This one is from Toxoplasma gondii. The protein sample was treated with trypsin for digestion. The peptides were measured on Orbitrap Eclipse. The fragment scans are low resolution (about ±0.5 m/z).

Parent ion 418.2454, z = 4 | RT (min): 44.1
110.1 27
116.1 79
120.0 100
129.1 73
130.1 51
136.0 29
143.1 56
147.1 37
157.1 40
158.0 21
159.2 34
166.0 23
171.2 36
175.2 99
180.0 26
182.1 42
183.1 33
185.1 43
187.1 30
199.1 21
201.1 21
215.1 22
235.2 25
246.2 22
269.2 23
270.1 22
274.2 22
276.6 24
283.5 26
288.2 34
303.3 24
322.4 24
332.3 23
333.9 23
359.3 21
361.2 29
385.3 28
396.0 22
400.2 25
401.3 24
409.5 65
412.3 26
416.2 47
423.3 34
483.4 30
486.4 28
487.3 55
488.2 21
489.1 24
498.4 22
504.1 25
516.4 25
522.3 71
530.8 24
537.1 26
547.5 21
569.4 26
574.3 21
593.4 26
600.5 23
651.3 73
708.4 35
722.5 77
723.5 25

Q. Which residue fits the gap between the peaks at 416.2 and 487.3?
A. The peaks are 71.1 apart, matching alanine (A) with residue mass 71.0.

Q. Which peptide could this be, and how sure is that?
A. AQGIDLTKDKLALQR
Posterior probability: 0.99
Runners-up: nothing close

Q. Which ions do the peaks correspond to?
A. y1-H2O at 157.1 | y1 at 175.2 | y2 at 303.3 | y3 at 416.2 | y8++ at 486.4 | y4 at 487.3 | y4 isotope at 488.2 | y9++ at 537.1 | y10++ at 593.4 | y5 at 600.5 | y11++ at 651.3